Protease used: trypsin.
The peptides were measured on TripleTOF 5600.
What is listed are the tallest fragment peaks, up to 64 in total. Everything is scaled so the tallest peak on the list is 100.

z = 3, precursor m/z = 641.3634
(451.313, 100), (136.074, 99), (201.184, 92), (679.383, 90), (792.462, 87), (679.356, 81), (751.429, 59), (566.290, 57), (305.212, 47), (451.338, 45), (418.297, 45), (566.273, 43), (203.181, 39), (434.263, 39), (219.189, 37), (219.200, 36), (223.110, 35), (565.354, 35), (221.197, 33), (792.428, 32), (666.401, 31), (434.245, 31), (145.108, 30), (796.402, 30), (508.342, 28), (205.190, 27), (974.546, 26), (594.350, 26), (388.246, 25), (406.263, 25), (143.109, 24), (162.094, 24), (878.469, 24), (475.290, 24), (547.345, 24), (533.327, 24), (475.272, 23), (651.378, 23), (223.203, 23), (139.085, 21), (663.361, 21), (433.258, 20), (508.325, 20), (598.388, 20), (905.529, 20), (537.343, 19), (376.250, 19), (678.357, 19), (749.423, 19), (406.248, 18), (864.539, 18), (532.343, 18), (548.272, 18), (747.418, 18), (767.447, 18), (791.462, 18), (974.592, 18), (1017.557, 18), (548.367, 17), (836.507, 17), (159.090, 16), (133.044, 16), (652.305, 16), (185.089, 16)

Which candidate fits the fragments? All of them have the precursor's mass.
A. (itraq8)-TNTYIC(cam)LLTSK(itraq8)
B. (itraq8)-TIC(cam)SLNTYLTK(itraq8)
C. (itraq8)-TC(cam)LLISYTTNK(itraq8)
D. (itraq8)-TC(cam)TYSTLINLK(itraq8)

Option C.

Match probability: 99%
Peak assignments: 451.313 = y(1), 136.074 = imm(Y), 679.383 = b(3), 792.462 = b(4), 566.290 = b(2), 305.212 = tag ion, 565.354 = y(2), 666.401 = y(3), 974.546 = b(6)-H2O, 406.263 = b(1), 547.345 = y(2)-H2O, 651.378 = a(3), 905.529 = b(5), 548.272 = b(2)-H2O, 767.447 = y(4), 1017.557 = y(6)